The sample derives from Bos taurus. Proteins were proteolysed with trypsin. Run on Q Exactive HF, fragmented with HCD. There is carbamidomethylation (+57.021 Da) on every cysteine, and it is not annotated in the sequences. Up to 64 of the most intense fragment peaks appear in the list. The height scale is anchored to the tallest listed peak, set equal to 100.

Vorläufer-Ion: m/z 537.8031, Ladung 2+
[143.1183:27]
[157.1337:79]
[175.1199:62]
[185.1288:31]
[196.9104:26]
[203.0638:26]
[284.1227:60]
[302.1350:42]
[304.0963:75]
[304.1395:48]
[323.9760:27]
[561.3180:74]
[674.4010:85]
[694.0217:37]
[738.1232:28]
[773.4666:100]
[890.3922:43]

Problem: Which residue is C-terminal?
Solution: Residue: arginine (R).

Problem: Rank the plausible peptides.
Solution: DSVVLCLLR (99%)

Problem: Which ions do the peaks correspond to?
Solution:
175.1199,y1 +R
561.3180,y4 +CLL
674.4010,y5 +L
773.4666,y6 +V
203.0638,b2 +DS
302.1350,b3 +V
284.1227,b3-H2O

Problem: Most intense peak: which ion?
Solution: The ion y6 accounts for m/z 773.4666: the last 6 residues (VLCLLR), charge 1+.